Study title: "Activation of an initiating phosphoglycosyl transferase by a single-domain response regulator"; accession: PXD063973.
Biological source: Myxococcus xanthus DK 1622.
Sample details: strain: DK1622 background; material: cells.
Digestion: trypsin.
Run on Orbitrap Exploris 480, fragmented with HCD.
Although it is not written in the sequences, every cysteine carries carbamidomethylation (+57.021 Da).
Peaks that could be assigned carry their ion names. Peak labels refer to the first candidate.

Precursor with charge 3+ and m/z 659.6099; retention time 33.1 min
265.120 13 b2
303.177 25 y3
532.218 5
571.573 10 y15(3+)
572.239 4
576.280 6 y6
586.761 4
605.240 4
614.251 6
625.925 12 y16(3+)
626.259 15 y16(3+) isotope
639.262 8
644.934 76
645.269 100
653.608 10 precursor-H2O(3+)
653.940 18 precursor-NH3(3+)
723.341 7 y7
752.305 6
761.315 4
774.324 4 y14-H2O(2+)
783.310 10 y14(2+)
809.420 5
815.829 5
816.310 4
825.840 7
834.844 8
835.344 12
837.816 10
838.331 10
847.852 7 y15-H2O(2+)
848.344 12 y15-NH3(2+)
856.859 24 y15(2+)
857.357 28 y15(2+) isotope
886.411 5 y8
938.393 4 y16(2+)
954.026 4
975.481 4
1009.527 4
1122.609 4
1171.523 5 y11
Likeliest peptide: TYFNELPGMYFTGDGAR with a calcium ion in place of two protons (+37.947 Da); the site is not settled
Conf.: fairly confident, 90%